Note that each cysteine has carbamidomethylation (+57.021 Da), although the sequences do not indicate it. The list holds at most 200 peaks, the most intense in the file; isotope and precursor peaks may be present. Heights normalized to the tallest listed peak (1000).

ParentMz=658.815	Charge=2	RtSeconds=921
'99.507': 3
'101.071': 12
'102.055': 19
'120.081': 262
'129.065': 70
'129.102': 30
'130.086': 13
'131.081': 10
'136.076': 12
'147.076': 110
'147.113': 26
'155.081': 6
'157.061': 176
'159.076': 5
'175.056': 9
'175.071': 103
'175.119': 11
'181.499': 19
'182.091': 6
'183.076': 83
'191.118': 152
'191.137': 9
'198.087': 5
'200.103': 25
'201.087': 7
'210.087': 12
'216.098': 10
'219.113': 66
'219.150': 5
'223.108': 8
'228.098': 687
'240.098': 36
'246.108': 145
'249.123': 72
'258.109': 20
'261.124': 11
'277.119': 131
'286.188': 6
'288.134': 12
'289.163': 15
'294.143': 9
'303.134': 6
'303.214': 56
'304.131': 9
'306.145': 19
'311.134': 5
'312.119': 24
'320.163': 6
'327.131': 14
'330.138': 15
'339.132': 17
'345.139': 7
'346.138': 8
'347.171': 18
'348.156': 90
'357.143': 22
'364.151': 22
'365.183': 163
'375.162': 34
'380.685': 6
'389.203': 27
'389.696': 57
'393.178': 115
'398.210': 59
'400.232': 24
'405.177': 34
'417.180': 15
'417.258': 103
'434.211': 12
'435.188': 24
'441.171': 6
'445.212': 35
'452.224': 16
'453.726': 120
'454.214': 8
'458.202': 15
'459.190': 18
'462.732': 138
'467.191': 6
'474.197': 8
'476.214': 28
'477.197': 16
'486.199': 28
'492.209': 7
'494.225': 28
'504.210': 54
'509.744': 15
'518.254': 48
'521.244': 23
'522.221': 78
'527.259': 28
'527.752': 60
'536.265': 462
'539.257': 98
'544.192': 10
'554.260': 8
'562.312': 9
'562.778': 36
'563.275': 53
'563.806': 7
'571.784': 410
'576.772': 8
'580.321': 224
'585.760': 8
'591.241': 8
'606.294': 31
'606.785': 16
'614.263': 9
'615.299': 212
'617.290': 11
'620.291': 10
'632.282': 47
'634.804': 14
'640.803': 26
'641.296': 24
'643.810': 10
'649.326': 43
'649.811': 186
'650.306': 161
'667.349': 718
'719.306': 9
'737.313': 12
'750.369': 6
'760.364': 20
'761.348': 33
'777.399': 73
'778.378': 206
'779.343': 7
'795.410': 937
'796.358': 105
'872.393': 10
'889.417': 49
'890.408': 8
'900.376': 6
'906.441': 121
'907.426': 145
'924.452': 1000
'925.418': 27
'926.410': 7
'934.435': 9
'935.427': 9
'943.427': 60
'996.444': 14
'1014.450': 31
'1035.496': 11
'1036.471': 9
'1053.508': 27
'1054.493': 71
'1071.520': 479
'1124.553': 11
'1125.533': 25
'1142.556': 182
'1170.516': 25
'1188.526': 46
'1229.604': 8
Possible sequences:
* SSAFEQSYNRK | 99%
Formula: C56H85N17O20; Calculated monoisotopic mass: 1315.6157 Da; Bond coverage: 10 of 10; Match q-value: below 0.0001; Measured neutral mass: 1315.615 Da; Order not shown by the fragments: none
Peak identities:
- 147.11: y1
- 303.21: y2
- 417.26: y3
- 580.32: y4
- 667.35: y5
- 795.41: y6
- 398.21: y6^2
- 924.45: y7
- 462.73: y7^2
- 1071.52: y8
- 536.27: y8^2
- 1142.56: y9
- 571.78: y9^2
- 615.30: y10^2
- 175.07: b2
- 246.11: b3
- 393.18: b4
- 522.22: b5
- 737.31: b7
- 900.38: b8
- 1170.52: b10
- 585.76: b10^2
- 129.10: y1-H2O
- 130.09: y1-NH3
- 286.19: y2-NH3
- 400.23: y3-NH3
- 562.31: y4-H2O
- 777.40: y6-H2O
- 778.38: y6-NH3
- 389.20: y6-H2O^2
- 389.70: y6-NH3^2
- 906.44: y7-H2O
- 907.43: y7-NH3
- 453.73: y7-H2O^2
- 454.21: y7-NH3^2
- 1053.51: y8-H2O
- 1054.49: y8-NH3
- 527.26: y8-H2O^2
- 527.75: y8-NH3^2
- 1124.55: y9-H2O
- 1125.53: y9-NH3
- 562.78: y9-H2O^2
- 563.28: y9-NH3^2
- 606.29: y10-H2O^2
- 606.79: y10-NH3^2
- 157.06: b2-H2O
- 228.10: b3-H2O
- 504.21: b5-H2O
- 719.31: b7-H2O
- 147.08: a2
- 365.18: a4
- 494.23: a5
- 649.81: parent-H2O^2
- 131.08: internal-SA-CO
- 159.08: internal-SA
- 191.12: internal-AF-CO
- 198.09: internal-QS-H2O
- 216.10: internal-QS
- 219.11: internal-AF
- 240.10: internal-EQ-H2O
- 249.12: internal-FE-CO
- 258.11: internal-EQ
- 277.12: internal-FE
- 288.13: internal-SAF-H2O
- 306.15: internal-SAF
- 327.13: internal-EQS-H2O
- 345.14: internal-EQS
- 348.16: internal-AFE
- 405.18: internal-FEQ
- 435.19: internal-SAFE
- 476.21: internal-AFEQ
- 492.21: internal-FEQS
- 521.24: internal-SYNR
- 101.07: immonium Q
- 102.06: immonium E
- 120.08: immonium F
- 136.08: immonium Y
- 650.31: parent-H2O^2 M+1

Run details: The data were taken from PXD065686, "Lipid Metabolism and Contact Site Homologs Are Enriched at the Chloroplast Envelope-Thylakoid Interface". The sample comes from Lathyrus oleraceus. enzyme=trypsin. Measured on Orbitrap Eclipse.